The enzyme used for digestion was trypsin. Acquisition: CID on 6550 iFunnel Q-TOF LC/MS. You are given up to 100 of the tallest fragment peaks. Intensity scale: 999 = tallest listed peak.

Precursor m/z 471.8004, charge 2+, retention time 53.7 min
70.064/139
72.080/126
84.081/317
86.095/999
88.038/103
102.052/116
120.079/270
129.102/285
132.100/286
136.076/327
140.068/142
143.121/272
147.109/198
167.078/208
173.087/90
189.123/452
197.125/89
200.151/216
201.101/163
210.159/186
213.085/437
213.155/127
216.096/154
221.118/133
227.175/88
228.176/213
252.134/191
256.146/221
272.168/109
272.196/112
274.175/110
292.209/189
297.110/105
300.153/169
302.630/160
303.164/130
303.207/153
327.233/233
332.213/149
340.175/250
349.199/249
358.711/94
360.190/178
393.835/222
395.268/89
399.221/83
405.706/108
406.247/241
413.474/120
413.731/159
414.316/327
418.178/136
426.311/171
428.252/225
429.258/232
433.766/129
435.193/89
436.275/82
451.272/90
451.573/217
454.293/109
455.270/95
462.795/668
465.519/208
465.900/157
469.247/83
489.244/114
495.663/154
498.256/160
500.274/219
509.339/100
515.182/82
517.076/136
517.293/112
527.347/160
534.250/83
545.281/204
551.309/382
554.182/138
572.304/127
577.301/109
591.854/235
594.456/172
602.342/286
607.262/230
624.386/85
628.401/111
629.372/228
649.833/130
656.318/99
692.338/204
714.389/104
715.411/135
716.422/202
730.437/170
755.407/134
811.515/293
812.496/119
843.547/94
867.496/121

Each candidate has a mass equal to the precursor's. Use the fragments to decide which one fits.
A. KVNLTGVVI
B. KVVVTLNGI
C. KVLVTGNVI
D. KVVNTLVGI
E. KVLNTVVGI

Option B. Matched b and y ions: 2 for A, 8 for B, 3 for C, 4 for D and 4 for E.

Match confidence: 90%
What each peak is: 72.080 -> imm V, 84.081 -> imm K-NH3, 86.095 -> imm L/I, 132.100 -> y1, 189.123 -> y2, 210.159 -> b2-H2O, 303.164 -> y3, 327.233 -> b3, 399.221 -> y4-NH3, 406.247 -> b8++, 426.311 -> b4, 462.795 -> precursor-H2O++, 500.274 -> y5-NH3, 509.339 -> b5-H2O, 517.293 -> y5, 527.347 -> b5, 811.515 -> b8